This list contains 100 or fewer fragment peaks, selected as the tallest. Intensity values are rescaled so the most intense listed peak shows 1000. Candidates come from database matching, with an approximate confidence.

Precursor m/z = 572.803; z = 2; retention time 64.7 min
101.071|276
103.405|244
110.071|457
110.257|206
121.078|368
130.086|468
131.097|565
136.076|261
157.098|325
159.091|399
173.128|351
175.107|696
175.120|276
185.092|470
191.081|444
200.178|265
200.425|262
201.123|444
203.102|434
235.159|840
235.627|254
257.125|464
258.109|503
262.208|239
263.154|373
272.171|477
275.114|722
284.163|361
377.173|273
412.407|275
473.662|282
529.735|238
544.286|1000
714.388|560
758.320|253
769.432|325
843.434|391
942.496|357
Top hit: TTVEGLPYHK
Reliability: good
Share of listed intensity explained: 35%; Bonds covered: 4 of 9; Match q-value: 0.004; Precursor neutral mass: 1143.591 Da; Order taken from the database: G5-L6, P7-K10
Fragment matches: y4 544.286, a2 175.107, y6 714.388, b2-H2O 185.092, y1-NH3 130.086, imm H 110.071, b2 203.102, y7 843.434, b3-H2O 284.163, y8 942.496, imm Y 136.076

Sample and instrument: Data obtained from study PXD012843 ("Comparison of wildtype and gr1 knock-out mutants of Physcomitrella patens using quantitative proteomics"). This sample is of Physcomitrium patens origin. Conditions of this sample: material: protonema; treatment: high light; time: 1 h; mixed genotypes: wild type background (plastid roGFP2 sensor line) and gr1 knockout. The proteins were cleaved with trypsin. The measurements used Q Exactive as the mass spectrometer and HCD for fragmentation.